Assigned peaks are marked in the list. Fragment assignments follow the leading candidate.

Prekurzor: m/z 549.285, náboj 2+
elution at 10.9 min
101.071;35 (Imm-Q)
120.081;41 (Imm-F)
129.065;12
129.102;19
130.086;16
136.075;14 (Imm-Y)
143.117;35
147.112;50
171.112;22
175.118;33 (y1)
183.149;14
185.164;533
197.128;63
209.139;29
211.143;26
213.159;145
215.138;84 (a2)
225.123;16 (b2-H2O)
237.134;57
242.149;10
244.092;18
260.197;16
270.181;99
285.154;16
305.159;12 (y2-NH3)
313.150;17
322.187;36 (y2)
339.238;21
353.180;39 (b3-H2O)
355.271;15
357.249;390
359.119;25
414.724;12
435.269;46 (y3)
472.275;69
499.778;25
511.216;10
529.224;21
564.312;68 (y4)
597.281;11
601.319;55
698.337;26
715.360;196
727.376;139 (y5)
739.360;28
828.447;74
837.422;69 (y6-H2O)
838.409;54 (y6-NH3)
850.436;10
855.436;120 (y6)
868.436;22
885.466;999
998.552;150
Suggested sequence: EIQYEIFR [0.99]
Modifications: none
Molecular formula: C51H76N12O15
Share of listed intensity explained: 19%
Cleavages seen: 6 of 7
Precursor neutral mass: 1096.555 Da
Order taken from the database: E1-I2

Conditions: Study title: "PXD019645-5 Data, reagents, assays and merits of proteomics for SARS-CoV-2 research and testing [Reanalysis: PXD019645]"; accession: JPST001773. Digestion was done with trypsin. For these measurements the instrument was Orbitrap Fusion Lumos.